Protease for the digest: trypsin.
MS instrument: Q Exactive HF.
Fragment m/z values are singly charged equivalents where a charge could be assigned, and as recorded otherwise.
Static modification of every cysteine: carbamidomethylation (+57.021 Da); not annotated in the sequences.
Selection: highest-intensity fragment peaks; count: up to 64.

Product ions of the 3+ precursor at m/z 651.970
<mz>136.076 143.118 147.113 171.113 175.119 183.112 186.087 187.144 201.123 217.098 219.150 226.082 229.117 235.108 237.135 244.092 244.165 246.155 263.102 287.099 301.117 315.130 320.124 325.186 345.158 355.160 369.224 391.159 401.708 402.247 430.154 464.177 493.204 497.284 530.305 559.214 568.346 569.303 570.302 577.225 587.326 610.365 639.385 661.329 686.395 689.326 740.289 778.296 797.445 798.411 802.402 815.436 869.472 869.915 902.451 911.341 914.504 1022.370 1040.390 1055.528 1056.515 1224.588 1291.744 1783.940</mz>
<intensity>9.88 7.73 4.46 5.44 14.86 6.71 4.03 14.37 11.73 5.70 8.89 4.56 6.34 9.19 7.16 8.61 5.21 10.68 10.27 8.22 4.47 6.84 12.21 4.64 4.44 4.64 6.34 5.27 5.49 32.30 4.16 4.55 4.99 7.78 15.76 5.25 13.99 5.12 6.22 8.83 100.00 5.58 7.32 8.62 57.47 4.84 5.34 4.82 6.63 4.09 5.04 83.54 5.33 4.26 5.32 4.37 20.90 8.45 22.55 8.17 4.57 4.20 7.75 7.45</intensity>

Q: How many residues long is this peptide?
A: Residue count: 19.

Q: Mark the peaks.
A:
  175.119 y1
  246.155 y2
  402.247 y4
  530.305 y5
  587.326 y6
  686.395 y7
  815.436 y8
  914.504 y9
  263.102 b2
  320.124 b3
  391.159 b4
  577.225 b6
  740.289 b7
  1040.390 b10
  570.302 y6-NH3
  798.411 y8-NH3
  559.214 b6-H2O
  235.108 a2
  143.118 internal VA-CO
  171.113 internal VA
  186.087 internal GQ
  201.123 internal EV-CO
  226.082 internal NE-H2O
  229.117 internal EV
  244.092 internal NE
  315.130 internal DGAA
  464.177 internal YGNE
  136.076 imm. Y

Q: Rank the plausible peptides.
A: FDGAADYGNEVEVGQGVAR
Chance of being right: 99%

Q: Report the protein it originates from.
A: NADP-dependent oxidoreductase domain-containing protein (BJF96_g1088, A0A2J8CTC6), residues 45 to 63.